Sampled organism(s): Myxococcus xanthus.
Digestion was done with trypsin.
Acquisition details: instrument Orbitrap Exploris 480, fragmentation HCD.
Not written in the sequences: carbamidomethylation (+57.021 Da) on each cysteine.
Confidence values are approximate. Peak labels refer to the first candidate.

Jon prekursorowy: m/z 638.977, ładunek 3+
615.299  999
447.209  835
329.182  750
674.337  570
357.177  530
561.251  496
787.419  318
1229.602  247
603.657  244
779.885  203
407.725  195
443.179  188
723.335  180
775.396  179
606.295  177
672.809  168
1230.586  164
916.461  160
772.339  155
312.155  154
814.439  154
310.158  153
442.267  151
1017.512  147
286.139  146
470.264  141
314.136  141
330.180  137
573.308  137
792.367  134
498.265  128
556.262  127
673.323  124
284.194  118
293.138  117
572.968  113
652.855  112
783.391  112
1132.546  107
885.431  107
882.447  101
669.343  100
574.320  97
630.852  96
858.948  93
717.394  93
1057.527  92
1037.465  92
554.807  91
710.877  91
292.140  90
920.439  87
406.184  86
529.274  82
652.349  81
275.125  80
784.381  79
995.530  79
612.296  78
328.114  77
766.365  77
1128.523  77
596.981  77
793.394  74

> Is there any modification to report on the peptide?
No, none to report.

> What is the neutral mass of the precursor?
Applying (m/z − 1.00728) × 3 yields 1913.909 Da.

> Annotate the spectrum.
y2-H2O 275.125, internal GDI 286.139, internal PGH 292.140, y2 293.138, internal TDP 314.136, internal DPD 328.114, a4 329.182, b4 357.177, internal NPGH 406.184, a5 442.267, internal PDTE 443.179, y4 447.209, b5 470.264, internal PDTEI 556.262, y5 561.251, y11-H2O²⁺ 606.295, y11²⁺ 615.299, internal PDTEIL 669.343, y12²⁺ 672.809, y6 674.337, y13²⁺ 723.335, y14²⁺ 779.885, b8 783.391, y7 787.419, y16-NH3²⁺ 885.431, y8 916.461, y9 1017.512, b11 1128.523, y10 1132.546, y11 1229.602

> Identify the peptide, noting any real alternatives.
AGDIITDPDTEILNPGHH
Estimated probability: 99%

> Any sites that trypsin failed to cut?
No.

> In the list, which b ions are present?
b4, b5, b8 and b11.

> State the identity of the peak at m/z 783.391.
m/z 783.391 is identified as b8, representing the first 8 residues (AGDIITDP), charge 1+.

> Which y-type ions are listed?
y2, y4, y5, y6, y7, y8, y9, y10, y11, y12, y13 and y14.